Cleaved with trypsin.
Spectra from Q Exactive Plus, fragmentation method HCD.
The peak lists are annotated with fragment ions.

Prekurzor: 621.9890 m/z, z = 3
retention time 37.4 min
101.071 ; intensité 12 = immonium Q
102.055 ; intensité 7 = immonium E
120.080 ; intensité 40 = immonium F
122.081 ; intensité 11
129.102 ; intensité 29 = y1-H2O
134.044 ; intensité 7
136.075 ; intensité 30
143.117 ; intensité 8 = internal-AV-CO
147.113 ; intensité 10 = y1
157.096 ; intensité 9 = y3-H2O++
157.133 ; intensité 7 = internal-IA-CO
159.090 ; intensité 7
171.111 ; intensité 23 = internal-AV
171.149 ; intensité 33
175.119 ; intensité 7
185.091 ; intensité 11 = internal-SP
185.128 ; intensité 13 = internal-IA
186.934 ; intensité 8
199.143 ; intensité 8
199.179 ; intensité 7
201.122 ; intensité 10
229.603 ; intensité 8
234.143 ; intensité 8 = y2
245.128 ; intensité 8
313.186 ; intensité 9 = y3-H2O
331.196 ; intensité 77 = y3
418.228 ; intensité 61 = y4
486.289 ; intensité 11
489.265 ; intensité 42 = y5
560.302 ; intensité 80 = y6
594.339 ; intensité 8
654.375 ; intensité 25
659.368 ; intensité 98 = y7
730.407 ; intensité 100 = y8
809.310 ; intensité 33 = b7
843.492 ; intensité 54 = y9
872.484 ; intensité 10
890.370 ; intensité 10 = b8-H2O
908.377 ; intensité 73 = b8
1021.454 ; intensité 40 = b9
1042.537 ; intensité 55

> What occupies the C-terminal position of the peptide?
Residue: lysine (K).

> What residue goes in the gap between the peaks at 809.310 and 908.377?
Peak-to-peak difference 99.067; matches valine (V), residue mass 99.068.

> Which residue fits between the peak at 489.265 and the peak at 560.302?
The two peaks differ by 71.037; this matches alanine (A), residue mass 71.037.

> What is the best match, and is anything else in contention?
1. AAQM(+15.99)FDEVIIAVAASPSK, 0.99

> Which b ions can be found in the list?
b7, b8 and b9.

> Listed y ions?
y1, y2, y3, y4, y5, y6, y7, y8 and y9.

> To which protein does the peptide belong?
Phosphopantetheine adenylyltransferase (coaD, Q9KVC4), residues 29 to 46.

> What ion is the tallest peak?
For m/z 730.407, the assignment is y8: the last 8 residues (AVAASPSK), charge 1+.